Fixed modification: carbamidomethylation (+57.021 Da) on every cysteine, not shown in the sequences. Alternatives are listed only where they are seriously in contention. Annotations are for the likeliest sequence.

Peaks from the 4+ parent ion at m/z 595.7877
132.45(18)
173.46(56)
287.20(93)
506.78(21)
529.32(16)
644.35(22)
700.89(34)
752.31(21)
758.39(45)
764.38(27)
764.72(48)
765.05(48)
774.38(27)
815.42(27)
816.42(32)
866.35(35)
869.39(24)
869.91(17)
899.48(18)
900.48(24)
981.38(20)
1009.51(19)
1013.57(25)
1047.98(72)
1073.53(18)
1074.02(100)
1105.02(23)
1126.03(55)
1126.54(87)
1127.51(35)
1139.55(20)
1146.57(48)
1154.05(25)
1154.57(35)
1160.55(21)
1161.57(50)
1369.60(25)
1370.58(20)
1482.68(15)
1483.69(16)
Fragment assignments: 287.20 = z2 | 529.32 = z4 | 644.35 = z5 | 899.48 = z8 | 506.78 = z9 2+ | 700.89 = z12 2+ | 758.39 = z13 2+ | 815.42 = z15 2+ | 1073.53 = z19 2+ | 752.31 = c6 | 866.35 = c8 | 981.38 = c9 | 1369.60 = c12 | 1482.68 = c13 | 869.39 = c16 2+ | 1047.98 = c19 2+ | 1126.03 = c20 2+ | 900.48 = z8+H | 1013.57 = z9+H | 1126.54 = c20 2+ isotope | 1483.69 = c13 isotope
Best match: SMEQVCGGDKPYIAPSDLERK
Reliability: 0.99
Mods: only the fixed ones | Molecular formula: C100H162N28O35S2 | Calculated monoisotopic mass: 2379.1199 Da | Matched intensity: 52% | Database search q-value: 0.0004 | Measured neutral mass: 2379.122 Da | Stretches of unproven order: S1-M2, E3-C6, K10-Y12, A14-S16, L18-E19

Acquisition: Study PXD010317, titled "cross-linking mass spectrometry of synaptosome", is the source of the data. The origin of the sample is Mus musculus. Sample details: run type: fraction series; strain: C57BL/6; material: cerebellum; extract: synaptosome fraction; treatment: DSSO cross-linking; fraction: SCX fraction 17. The proteins were cleaved with trypsin. Measured on LTQ Orbitrap Elite (ETD).